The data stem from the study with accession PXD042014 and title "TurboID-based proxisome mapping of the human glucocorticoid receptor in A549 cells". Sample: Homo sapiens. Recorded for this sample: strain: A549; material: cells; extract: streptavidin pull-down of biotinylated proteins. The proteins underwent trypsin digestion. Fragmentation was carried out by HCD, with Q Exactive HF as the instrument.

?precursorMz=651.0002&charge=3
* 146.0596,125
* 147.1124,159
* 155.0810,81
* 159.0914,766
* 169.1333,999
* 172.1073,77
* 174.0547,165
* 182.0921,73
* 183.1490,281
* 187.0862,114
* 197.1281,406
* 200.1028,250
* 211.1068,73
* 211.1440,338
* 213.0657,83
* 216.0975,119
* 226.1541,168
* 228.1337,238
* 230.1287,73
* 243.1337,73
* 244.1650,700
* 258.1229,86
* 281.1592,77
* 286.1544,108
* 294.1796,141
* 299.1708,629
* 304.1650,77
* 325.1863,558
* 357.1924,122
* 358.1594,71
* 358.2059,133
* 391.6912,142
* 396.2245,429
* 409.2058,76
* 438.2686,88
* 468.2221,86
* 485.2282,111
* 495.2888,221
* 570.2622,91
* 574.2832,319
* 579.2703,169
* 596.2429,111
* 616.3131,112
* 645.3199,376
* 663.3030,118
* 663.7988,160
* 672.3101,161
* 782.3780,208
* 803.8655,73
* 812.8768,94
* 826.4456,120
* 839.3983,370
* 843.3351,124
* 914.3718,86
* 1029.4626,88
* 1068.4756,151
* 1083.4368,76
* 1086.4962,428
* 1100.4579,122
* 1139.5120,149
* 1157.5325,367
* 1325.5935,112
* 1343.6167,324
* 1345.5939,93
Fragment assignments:
mz,ion
147.11,y1
159.09,imm. W
169.13,internal PV-CO
172.11,internal QA-CO
183.15,a2
197.13,internal PV
200.10,internal QA
211.14,b2
226.15,y2-H2O
228.13,internal VQ
230.13,internal WA-CO
244.17,y2
258.12,internal WA
286.15,internal VW
299.17,internal VQA
325.19,internal PVQ
357.19,internal AVW
358.21,y3
391.69,y7 2+
396.22,internal PVQA
438.27,b4
495.29,internal PVQAV
570.26,y11-H2O 2+
574.28,y5
579.27,y11 2+
645.32,y6
663.30,y12-H2O 2+
663.80,y12-NH3 2+
672.31,y12 2+
782.38,y7
812.88,y15-NH3 2+
839.40,y8
1068.48,y10-H2O
1086.50,y10
1139.51,y11-H2O
1157.53,y11
1325.59,y12-H2O
1343.62,y12
Peptide call: IPVQAVWAGW[+3.9949]GHASENPK
Chance of being right: 90%
Modified residues: oxidation to kynurenine on W10
Monoisotopic mass: 1949.9748 Da
Error: +2.0 ppm
Explained intensity: 81%
Bond coverage: 12 of 17
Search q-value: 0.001
Order not shown by the fragments: I1-P2, V3-Q4, A5-V6, G9-W10, S14-E15